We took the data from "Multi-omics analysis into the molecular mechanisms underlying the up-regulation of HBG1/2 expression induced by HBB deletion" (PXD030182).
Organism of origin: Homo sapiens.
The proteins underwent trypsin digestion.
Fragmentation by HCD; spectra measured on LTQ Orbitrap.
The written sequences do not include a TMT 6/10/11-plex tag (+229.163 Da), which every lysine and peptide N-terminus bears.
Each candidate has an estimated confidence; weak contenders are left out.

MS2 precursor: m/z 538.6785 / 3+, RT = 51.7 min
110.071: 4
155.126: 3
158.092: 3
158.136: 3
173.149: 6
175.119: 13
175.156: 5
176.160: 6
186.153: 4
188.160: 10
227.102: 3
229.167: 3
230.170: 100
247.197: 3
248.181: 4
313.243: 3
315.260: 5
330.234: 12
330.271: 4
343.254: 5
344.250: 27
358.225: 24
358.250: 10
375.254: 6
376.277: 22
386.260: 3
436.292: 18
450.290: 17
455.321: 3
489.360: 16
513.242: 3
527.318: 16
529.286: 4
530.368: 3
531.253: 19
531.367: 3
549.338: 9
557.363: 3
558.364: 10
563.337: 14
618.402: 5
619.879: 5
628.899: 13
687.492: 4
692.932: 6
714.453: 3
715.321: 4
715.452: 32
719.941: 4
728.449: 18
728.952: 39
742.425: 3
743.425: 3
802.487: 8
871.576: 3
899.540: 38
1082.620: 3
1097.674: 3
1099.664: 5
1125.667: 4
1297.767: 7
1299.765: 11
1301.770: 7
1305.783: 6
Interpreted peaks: y1 376.28, y2 489.36, y3 618.40, y4 715.45, y5 802.49, y6 899.54, y7^2 628.90, b1 358.23, b2^2 358.25, b4^2 450.29, b6 1125.67, b6^2 563.34, b7^2 619.88, a1 330.23, a2 687.49, a6 1097.67, whole tag 230.17
Peptide call: QKPSPELK 0.99
Molecular formula: C65[13C]12H131N14[15N]3O19
Protein match: Talin-1 (TLN1, Q9Y490)
Location: 2259-2266
Measured neutral mass: 1613.014 Da
Cleavage: one end was not made by the enzyme
Order taken from the database: none